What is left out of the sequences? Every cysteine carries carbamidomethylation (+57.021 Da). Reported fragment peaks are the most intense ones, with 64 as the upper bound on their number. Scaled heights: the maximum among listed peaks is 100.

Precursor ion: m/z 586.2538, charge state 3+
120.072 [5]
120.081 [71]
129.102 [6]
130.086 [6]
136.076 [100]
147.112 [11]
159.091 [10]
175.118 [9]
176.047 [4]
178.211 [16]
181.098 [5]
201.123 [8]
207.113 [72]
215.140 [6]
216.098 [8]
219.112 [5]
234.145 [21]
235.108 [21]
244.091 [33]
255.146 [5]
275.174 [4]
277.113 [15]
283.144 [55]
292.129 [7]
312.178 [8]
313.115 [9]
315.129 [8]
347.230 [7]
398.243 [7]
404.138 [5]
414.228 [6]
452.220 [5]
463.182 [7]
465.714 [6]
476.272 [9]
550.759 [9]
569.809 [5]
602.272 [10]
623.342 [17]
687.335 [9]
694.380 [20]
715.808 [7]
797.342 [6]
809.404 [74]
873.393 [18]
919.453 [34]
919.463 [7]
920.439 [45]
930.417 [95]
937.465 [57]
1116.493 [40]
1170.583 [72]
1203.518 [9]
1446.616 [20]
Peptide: FYNESWGGENFNHR 0.99
PTMs: none | Chemical formula: C79H101N23O24 | Calculated monoisotopic mass: 1755.7390 Da | Share of listed intensity explained: 44% | Cleavages seen: 8 of 13
Matched peaks: imm F 120.081 | imm Y 136.076 | imm W 159.091 | y1+ 175.118 | int NE-CO 216.098 | int NE 244.091 | a2+ 283.144 | y2+ 312.178 | y8++ 465.714 | y10++ 602.272 | y5+ 687.335 | y7+ 873.393 | y8+ 930.417 | y9+ 1116.493 | y10+ 1203.518 | y12+ 1446.616

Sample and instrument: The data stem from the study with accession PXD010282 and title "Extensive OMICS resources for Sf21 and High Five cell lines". Species in the dataset: Spodoptera frugiperda and Trichoplusia ni. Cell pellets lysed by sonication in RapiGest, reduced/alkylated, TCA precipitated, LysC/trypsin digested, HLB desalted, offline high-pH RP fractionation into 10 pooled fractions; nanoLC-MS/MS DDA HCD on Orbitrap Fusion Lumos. Sample details: strain: High Five; material: cells; extract: tryptic peptides, high pH reversed-phase prefractionated; method: MaxQuant Andromeda peak list, HCD FTMS. The proteins underwent trypsin digestion. Fragment peaks have been charge-reduced to 1+ wherever their charge could be determined.